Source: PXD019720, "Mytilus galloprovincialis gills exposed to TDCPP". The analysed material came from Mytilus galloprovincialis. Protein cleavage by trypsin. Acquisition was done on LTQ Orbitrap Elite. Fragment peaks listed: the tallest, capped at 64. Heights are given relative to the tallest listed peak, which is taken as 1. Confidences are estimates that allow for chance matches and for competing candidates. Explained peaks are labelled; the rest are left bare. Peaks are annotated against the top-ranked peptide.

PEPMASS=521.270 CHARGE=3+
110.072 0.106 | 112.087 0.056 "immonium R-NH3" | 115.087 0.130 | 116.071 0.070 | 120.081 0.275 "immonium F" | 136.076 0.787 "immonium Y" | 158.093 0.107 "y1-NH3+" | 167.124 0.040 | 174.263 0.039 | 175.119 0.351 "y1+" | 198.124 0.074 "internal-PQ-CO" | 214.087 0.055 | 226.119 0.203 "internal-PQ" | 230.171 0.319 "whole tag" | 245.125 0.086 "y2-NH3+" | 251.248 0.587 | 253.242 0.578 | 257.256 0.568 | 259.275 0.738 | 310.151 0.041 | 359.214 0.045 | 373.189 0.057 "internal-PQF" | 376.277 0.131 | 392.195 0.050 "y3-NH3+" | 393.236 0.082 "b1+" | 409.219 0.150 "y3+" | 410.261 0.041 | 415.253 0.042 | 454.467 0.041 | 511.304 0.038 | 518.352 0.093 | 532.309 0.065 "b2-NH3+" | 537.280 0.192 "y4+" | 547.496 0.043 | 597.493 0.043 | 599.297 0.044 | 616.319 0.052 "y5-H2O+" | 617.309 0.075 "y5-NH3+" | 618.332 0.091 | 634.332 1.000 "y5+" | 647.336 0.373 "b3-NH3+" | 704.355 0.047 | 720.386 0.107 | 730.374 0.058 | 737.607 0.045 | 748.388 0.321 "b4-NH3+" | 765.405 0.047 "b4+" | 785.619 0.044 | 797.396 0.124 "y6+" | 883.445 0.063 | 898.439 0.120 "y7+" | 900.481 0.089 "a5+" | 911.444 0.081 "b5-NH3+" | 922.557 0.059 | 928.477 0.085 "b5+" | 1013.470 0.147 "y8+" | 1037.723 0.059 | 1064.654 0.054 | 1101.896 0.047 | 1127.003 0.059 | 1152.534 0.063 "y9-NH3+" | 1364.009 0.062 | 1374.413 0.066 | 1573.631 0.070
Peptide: [TMT6plex]-YRDTYPQFSR
Match confidence: 99%
Other candidates: n/a
PTMs: a TMT 6/10/11-plex tag on the N-terminus; Calculated mass: 1560.7888 Da; Share of listed intensity explained: 55%; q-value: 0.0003